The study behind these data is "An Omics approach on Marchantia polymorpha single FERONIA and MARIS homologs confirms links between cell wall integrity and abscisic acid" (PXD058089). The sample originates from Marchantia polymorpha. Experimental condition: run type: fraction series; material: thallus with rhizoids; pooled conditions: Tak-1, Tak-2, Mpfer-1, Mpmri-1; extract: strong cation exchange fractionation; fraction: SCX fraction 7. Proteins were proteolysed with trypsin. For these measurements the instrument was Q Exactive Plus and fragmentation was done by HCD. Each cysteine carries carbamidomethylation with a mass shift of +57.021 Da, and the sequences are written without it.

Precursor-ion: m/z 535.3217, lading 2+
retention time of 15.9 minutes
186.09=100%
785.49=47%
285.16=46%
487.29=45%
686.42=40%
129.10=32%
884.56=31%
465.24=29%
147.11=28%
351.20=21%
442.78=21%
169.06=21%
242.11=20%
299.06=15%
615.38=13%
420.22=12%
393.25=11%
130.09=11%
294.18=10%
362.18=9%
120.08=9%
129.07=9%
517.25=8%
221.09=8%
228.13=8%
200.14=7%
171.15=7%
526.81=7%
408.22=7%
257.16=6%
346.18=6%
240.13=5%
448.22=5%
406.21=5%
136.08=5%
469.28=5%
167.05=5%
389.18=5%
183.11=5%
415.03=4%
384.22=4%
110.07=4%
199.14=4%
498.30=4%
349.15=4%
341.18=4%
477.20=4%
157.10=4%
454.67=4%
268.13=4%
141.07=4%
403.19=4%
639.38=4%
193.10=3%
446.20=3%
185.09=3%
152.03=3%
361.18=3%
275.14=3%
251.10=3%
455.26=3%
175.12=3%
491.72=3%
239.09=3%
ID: GQVVAKPGSVK
Estimated probability: 99%
Modifications: none
Chemical formula: C47H84N14O14
Precursor mass error: -0.3 ppm
Explained intensity: 69%
Backbone bonds with an ion: 6 of 10
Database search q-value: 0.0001
Assigned peaks:
147.11  y1+
487.29  y5+
615.38  y6+
686.42  y7+
785.49  y8+
393.25  y8++
884.56  y9+
442.78  y9++
186.09  b2+
285.16  b3+
384.22  b4+
455.26  b5+
129.10  y1-H2O+
130.09  y1-NH3+
469.28  y5-H2O+
498.30  y10-NH3++
169.06  b2-NH3+
268.13  b3-NH3+
257.16  a3+
526.81  parent-NH3++
171.15  int(VV-CO)
199.14  int(VV)
200.14  int(AK)
228.13  int(QV)
242.11  int(PGS)
341.18  int(PGSV)